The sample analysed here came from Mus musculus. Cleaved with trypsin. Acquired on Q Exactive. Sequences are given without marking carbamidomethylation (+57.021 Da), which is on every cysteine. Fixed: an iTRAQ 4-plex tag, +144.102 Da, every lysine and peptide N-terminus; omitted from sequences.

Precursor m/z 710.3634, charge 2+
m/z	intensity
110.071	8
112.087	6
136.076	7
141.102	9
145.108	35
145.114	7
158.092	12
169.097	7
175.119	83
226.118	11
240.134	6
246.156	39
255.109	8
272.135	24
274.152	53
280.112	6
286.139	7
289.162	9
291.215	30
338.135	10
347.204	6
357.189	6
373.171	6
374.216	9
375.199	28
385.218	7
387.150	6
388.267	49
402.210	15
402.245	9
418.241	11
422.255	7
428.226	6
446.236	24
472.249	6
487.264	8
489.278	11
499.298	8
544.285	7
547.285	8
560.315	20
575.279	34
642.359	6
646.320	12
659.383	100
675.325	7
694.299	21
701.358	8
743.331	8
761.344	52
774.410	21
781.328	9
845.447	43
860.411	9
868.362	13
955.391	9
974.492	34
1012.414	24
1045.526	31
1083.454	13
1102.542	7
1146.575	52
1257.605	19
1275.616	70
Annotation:
- 175.119: y1 +R
- 289.162: y2 +N
- 402.245: y3 +L
- 489.278: y4 +S
- 560.315: y5 +A
- 659.383: y6 +V
- 774.410: y7 +D
- 845.447: y8 +A
- 974.492: y9 +E
- 1045.526: y10 +A
- 1146.575: y11 +T
- 274.152: b1 +E
- 375.199: b2 +T
- 446.236: b3 +A
- 575.279: b4 +E
- 646.320: b5 +A
- 761.344: b6 +D
- 860.411: b7 +V
- 158.092: y1-NH3
- 272.135: y2-NH3
- 385.218: y3-NH3
- 472.249: y4-NH3
- 642.359: y6-NH3
- 357.189: b2-H2O
- 428.226: b3-H2O
- 743.331: b6-H2O
- 246.156: a1
- 347.204: a2
- 418.241: a3
- 547.285: a4
- 701.358: precursor-H2O^2+
- 286.139: int ADV
- 373.171: int TAEA
- 387.150: int AEAD
- 112.087: Imm-R-NH3
- 145.108: whole tag
Assignment: ETAEADVASLNR (0.99)
Modifications: only the fixed ones
Elemental formula: C55[13C]3H98N17[15N]O23
Mass error: -0.1 ppm
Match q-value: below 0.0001
From protein: Tropomyosin 1, alpha (Tpm1, E9Q455)
Taxon: Mus musculus
Measured neutral mass: 1418.712 Da
Residues the ladder does not order: none